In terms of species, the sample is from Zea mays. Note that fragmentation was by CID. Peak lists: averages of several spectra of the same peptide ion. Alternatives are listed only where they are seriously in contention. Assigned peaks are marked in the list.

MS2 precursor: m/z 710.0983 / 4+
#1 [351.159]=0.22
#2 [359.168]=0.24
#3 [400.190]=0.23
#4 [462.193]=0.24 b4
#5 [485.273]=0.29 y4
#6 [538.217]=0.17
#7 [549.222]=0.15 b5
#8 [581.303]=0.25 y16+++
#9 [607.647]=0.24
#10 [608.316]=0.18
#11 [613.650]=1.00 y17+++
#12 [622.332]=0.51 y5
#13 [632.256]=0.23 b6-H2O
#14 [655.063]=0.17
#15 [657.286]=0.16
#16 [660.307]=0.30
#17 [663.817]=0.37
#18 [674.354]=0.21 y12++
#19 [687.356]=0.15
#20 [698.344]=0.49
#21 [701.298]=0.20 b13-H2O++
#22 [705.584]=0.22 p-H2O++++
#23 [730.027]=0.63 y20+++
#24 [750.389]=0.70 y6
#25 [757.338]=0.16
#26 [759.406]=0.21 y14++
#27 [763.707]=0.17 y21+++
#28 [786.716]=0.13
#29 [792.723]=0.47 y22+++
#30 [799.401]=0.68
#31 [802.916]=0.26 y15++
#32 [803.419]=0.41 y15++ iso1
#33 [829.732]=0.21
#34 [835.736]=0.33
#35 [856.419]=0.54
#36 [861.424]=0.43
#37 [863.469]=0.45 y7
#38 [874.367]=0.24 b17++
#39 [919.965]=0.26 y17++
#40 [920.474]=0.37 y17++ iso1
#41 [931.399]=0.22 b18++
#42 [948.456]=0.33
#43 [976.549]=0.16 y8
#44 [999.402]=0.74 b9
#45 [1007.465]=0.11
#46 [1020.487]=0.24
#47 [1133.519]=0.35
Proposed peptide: ADFQSTPHDPHSVAGEANLLQHNVPR
Probability: 99%
Formula: C122H185N39O40 | Monoisotopic mass: 2836.3641 Da | Backbone bonds with an ion: 14 of 25 | Order not shown by the fragments: A1-Q4, P7-D9, V13-A14, G15-A17, N23-R26